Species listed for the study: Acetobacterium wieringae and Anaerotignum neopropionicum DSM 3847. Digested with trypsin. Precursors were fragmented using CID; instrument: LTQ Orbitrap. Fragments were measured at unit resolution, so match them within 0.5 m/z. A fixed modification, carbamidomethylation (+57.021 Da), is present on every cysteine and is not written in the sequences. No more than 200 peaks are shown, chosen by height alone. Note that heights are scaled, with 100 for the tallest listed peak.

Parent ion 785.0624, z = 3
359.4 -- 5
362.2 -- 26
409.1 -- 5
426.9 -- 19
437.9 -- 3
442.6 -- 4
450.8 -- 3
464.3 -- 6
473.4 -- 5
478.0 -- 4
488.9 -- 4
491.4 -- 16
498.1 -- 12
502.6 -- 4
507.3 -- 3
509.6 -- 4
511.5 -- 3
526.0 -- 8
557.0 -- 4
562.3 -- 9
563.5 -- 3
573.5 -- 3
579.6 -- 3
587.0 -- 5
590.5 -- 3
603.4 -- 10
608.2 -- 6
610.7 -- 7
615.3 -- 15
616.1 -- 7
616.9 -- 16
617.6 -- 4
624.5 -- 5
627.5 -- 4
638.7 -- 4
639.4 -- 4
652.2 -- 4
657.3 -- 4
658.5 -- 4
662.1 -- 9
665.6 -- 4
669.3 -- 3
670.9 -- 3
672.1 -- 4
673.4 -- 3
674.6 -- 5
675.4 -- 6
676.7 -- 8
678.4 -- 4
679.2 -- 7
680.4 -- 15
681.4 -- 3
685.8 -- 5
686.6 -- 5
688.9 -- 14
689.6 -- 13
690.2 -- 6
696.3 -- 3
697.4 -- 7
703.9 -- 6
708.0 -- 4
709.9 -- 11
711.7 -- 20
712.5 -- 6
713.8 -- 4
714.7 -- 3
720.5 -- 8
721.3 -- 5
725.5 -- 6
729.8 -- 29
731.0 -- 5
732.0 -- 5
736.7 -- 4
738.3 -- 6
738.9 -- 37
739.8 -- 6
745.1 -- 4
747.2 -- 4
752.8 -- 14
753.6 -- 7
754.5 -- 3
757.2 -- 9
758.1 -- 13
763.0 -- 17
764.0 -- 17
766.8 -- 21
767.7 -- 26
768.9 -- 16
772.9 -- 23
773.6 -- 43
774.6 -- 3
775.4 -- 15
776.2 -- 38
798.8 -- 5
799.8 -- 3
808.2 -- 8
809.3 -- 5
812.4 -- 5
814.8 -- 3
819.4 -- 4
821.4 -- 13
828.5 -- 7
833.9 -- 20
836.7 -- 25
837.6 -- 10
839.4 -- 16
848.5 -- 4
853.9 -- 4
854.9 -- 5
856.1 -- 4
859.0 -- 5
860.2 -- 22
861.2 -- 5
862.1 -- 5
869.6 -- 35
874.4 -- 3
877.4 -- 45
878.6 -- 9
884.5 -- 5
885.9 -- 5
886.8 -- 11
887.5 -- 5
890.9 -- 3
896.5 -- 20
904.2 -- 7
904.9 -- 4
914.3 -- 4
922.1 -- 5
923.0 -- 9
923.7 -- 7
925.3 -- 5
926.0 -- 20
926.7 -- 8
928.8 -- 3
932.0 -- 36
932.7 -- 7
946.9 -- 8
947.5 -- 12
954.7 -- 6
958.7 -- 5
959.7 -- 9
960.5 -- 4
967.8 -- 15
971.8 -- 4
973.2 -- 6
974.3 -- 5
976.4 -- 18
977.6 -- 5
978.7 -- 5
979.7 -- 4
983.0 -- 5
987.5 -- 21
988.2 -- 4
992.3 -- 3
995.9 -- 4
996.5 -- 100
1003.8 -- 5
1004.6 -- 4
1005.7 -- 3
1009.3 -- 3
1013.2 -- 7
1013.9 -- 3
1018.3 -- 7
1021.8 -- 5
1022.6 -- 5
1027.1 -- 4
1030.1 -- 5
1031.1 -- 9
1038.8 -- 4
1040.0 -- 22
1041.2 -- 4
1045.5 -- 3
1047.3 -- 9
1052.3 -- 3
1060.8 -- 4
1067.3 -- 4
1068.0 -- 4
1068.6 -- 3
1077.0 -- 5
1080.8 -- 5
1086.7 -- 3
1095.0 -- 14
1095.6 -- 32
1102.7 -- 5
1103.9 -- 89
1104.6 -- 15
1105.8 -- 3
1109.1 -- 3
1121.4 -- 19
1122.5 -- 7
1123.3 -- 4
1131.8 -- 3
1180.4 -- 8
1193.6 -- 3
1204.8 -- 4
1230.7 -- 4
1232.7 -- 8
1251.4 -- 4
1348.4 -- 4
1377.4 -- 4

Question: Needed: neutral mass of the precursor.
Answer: Subtract 1.00728 from the m/z and multiply the result by 3: 2352.165 Da.

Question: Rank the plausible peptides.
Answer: KTSM(ox)PSVLIEAGFVSNNAESQK
Confidence: firm

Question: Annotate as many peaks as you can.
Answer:
362.2  y3
562.3  y5
877.4  y8
976.4  y9
1180.4  y11
464.3  b4
1230.7  b12
689.6  b13++
738.9  b14++
839.4  b16++
896.5  b17++
932.0  b18++
996.5  b19++
1040.0  b20++
1103.9  b21++
680.4  b13-H2O++
773.6  b15-H2O++
923.0  b18-H2O++
987.5  b19-H2O++
1031.1  b20-H2O++
860.2  b8 or y8-NH3
563.5  y5 iso1
977.6  y9 iso1

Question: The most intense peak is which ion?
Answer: Ion: b19++. m/z: 996.5. Corresponds to the first 19 residues (KTSMPSVLIEAGFVSNNAE), charge 2+.